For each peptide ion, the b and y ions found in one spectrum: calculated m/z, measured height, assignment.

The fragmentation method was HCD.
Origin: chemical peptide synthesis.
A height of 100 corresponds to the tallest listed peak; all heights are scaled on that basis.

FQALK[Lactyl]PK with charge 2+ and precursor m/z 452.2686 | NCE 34
```text
	147.113, 18 y1
	244.166, 100 y2
	276.134, 30 b2
	347.171, 8 b3
	444.282, 33 y3
	557.366, 12 y4
	628.403, 67 y5
	660.372, 3 b5
	756.461, 11 y6
```

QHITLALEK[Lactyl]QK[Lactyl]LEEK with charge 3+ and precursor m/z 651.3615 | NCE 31
```text
	147.113, 52 y1
	203.103, 31 y3^2
	276.155, 24 y2
	332.692, 3 b6^2
	359.703, 8 y5^2
	379.209, 27 b3
	405.198, 9 y3
	423.732, 1 y6^2
	480.257, 10 b4
	518.282, 29 y4
	523.790, 11 y7^2
	588.311, 4 y8^2
	593.341, 10 b5
	664.378, 43 b6
	718.398, 25 y5
	777.462, 13 b7
	846.457, 100 y6
	906.504, 11 b8
	1046.573, 15 y7
	1106.620, 4 b9
	1175.615, 7 y8
	1234.679, 8 b10
	1434.795, 2 b11
```

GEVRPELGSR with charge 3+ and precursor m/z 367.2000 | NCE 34
```text
	175.119, 49 y1
	187.071, 29 b2
	262.151, 11 y2
	319.172, 70 y3
	329.680, 15 y6^2
	407.730, 21 y7^2
	432.257, 52 y4
	442.241, 8 b4
	457.264, 100 y8^2
	521.786, 4 y9^2
	561.299, 18 y5
	658.352, 96 y6
	668.336, 13 b6
```

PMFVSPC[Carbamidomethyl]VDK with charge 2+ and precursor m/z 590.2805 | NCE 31
```text
	147.113, 17 y1
	229.101, 100 b2
	262.140, 10 y2
	361.208, 12 y3
	376.169, 33 b3
	475.237, 2 b4
	476.234, 1 y8^2
	521.239, 4 y4
	618.292, 54 y5
	659.322, 2 b6
	705.324, 64 y6
	804.392, 42 y7
	951.460, 73 y8
	1082.501, 70 y9
```